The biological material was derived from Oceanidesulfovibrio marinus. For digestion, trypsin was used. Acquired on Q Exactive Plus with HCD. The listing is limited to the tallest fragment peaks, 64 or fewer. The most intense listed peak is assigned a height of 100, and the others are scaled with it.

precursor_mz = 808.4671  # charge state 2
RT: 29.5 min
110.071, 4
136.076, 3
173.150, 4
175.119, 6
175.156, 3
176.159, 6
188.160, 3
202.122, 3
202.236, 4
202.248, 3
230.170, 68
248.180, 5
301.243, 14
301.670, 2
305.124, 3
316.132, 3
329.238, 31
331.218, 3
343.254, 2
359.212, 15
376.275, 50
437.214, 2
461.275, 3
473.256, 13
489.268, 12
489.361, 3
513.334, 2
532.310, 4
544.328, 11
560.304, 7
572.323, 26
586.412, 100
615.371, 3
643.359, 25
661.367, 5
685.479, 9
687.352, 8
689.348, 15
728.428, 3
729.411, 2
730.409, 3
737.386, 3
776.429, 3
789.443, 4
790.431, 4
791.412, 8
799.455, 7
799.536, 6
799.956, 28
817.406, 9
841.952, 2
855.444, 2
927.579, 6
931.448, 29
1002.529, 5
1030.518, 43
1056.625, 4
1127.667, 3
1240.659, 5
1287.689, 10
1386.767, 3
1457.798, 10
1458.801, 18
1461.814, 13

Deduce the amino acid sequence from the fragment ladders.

Precursor (2+) at m/z 808.4671: neutral mass 1614.920 Da.

The y ladder begins at 19.018 (water plus a proton) and is read from the C-terminus:
y1 376.275: +357.257 = K(+229.16)
y2 489.361: +113.086 = L/I
y3 586.412: +97.051 = P
y4 685.479: +99.067 = V
y6 927.579: +242.100 = a gap, perhaps N + Q
y7 1056.625: +129.046 = E
y8 1127.667: +71.042 = A
y9 1287.689: +160.022 = C(+57.02)
What remains between the final y ion and the whole peptide (MH+)? 328.24 = V with the terminal +229.16

b ladder from the N-terminus, baseline proton = 1.007:
b1 329.238: +328.231 = V with the terminal +229.16
b2 489.268: +160.030 = C(+57.02)
b3 560.304: +71.036 = A
b4 689.348: +129.044 = E
b5 817.406: +128.058 = Q
b6 931.448: +114.042 = N
b7 1030.518: +99.070 = V
b9 1240.659: +210.141 = a gap, perhaps L/I + P
End of the b ladder to MH+ - H2O: 357.26 = K(+229.16)

The peptide assignment is [+229.1629]-VC[+57.0215]AEQNVPLK[+229.1629], for which the calculated mass is 1614.917 Da. Caveat: nothing in these steps tells L from I.

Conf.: 99%
Marked peaks: 376.275 [y1+] | 489.361 [y2+] | 586.412 [y3+] | 685.479 [y4+] | 927.579 [y6+] | 1056.625 [y7+] | 1127.667 [y8+] | 1287.689 [y9+] | 329.238 [b1+] | 489.268 [b2+] | 560.304 [b3+] | 689.348 [b4+] | 817.406 [b5+] | 931.448 [b6+] | 1030.518 [b7+] | 1240.659 [b9+] | 301.243 [a1+] | 461.275 [a2+] | 532.310 [a3+] | 799.455 [parent-H2O++] | 799.956 [parent-NH3++] | 230.170 [whole tag]